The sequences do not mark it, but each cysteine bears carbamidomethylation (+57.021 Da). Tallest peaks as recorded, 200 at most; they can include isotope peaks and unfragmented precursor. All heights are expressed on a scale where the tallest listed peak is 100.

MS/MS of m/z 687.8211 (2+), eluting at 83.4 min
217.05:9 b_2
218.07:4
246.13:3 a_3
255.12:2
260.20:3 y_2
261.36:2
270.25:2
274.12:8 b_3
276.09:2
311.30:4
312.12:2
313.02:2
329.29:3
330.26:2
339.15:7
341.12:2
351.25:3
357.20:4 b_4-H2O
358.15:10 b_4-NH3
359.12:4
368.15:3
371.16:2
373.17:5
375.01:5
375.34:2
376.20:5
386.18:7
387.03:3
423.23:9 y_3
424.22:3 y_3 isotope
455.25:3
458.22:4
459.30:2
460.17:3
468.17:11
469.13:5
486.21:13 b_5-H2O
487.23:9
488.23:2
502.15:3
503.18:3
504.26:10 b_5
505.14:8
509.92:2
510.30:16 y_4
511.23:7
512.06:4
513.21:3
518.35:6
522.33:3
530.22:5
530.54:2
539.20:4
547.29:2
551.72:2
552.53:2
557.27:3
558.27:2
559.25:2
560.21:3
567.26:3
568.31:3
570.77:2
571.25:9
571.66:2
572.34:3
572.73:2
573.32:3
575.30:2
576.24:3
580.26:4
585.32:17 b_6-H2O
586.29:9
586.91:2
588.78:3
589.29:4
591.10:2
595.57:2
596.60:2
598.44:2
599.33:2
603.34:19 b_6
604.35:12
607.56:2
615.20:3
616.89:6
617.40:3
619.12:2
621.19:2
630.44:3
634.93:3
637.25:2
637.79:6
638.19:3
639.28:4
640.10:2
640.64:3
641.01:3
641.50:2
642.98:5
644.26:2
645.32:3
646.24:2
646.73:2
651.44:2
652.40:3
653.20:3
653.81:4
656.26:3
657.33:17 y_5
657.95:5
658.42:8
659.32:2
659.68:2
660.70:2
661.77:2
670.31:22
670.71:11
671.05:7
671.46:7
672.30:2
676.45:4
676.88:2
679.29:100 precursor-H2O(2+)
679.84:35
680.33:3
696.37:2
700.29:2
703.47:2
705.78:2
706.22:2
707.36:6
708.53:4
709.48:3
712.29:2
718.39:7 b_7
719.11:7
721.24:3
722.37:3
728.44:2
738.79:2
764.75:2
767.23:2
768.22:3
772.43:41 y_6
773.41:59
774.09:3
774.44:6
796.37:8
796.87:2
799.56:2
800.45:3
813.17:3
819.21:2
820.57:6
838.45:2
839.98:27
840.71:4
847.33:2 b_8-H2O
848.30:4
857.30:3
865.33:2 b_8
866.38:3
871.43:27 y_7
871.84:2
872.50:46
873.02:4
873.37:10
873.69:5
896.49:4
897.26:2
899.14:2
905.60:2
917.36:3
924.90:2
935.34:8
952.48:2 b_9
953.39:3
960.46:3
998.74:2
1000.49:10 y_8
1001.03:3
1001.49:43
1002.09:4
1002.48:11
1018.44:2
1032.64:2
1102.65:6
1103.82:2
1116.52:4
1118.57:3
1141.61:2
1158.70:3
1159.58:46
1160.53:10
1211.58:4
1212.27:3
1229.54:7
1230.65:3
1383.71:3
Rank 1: TDGTEVDFSYLK, probability 99%
Modifications: none
Formula: C61H91N13O23
Mass error: -5.4 ppm
Matched intensity: 27%
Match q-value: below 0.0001
Protein's organism: Prymnesium parvum
Observed mass: 1373.628 Da

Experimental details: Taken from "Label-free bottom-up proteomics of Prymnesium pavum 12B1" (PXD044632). The biological source of the sample is Prymnesium parvum. Recorded for this sample: strain: 12B1; material: lyophilized cell pellet; extract: tryptic peptides (urea/SDS lysate). The digesting enzyme was trypsin. The measurements used Orbitrap Fusion as the mass spectrometer and CID for fragmentation. Fragment m/z values are accurate only to about 0.5.